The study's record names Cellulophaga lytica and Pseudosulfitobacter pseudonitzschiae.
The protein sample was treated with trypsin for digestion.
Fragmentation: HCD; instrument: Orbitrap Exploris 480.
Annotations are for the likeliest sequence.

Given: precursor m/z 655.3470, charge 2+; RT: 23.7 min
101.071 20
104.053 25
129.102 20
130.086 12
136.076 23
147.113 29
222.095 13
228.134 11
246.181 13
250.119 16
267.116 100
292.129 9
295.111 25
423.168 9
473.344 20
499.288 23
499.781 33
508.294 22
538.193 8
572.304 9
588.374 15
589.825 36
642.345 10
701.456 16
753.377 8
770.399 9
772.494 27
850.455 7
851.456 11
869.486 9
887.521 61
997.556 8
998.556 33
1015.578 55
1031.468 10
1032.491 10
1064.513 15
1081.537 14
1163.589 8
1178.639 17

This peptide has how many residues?
A total of 11 residues.

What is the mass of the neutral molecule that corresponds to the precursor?
The expression (m/z − 1.00728) × 2 evaluates to 1308.679 Da.

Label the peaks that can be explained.
- 147.113: y1 +K
- 246.181: y2 +V
- 473.344: y4 +KV
- 588.374: y5 +D
- 701.456: y6 +L
- 772.494: y7 +A
- 887.521: y8 +D
- 1015.578: y9 +Q
- 508.294: y9++
- 1178.639: y10 +Y
- 589.825: y10++
- 295.111: b2 +MY
- 423.168: b3 +Q
- 538.193: b4 +D
- 1064.513: b9
- 129.102: y1-H2O
- 130.086: y1-NH3
- 998.556: y9-NH3
- 499.288: y9-H2O++
- 499.781: y9-NH3++
- 267.116: a2
- 292.129: int YQ
- 101.071: imm Q
- 104.053: imm M
- 136.076: imm Y

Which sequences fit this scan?
MYQDALDKVVK (confidence 0.99)

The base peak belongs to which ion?
The peak at m/z 267.116 belongs to a2, i.e. the first 2 residues (MY), charge 1+, minus CO.

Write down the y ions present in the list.
y1, y2, y4, y5, y6, y7, y8, y9 and y10.

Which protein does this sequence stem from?
aldehyde dehydrogenase (NAD(+)) (Celly_1128, F0RFK8, Cellulophaga lytica), residues 353 to 363.

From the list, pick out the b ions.
b2, b3, b4 and b9.